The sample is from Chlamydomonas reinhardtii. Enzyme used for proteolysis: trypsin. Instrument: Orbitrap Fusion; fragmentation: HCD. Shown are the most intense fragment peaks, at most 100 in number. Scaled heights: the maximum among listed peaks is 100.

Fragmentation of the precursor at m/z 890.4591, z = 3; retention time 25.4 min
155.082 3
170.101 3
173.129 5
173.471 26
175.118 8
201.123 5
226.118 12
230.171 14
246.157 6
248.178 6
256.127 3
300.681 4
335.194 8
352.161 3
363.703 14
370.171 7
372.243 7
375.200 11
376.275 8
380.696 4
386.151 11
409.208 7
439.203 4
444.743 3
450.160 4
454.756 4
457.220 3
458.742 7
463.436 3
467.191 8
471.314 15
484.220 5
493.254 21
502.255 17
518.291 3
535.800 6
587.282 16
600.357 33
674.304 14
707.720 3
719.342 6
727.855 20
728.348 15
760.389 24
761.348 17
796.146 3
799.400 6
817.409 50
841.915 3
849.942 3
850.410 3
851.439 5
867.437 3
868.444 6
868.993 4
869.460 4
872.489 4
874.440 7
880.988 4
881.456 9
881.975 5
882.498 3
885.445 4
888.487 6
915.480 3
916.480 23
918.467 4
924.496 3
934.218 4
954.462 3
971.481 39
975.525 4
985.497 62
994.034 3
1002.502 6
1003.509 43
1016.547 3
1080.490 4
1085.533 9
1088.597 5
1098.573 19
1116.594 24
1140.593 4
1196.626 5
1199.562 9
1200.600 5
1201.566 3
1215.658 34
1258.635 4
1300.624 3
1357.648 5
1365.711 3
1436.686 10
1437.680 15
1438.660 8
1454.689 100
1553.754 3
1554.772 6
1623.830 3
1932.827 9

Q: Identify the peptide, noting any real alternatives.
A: (+229.16)-AAVEC(+57.02)GVSIVPGTNNPLSSPDEAR
Estimated confidence: 0.90

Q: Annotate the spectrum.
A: {"155.082": "PG internal", "173.129": "SI-CO internal", "175.118": "y1+", "201.123": "SI internal", "230.171": "cleaved tag", "246.157": "y2+", "370.171": "PGTN internal", "372.243": "b2+", "375.200": "y3+", "471.314": "b3+", "587.282": "y5+", "600.357": "b4+", "674.304": "y6+", "719.342": "y14-NH3++", "727.855": "y14++", "760.389": "b5+", "761.348": "y7+", "799.400": "b6-H2O+", "817.409": "b6+", "868.444": "y17-H2O++", "874.440": "y8+", "888.487": "a7+", "916.480": "b7+", "918.467": "y18-NH3++", "954.462": "y9-NH3+", "971.481": "y9+", "985.497": "b8-H2O+", "1003.509": "b8+", "1085.533": "y10+", "1088.597": "a9+", "1098.573": "b9-H2O+", "1116.594": "b9+", "1199.562": "y11+", "1215.658": "b10+", "1300.624": "y12+", "1357.648": "y13+", "1436.686": "y14-H2O+", "1437.680": "y14-NH3+", "1454.689": "y14+", "1553.754": "y15+"}

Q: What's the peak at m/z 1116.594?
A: For m/z 1116.594, the assignment is b9+: the first 9 residues (AAVECGVSI), charge 1+.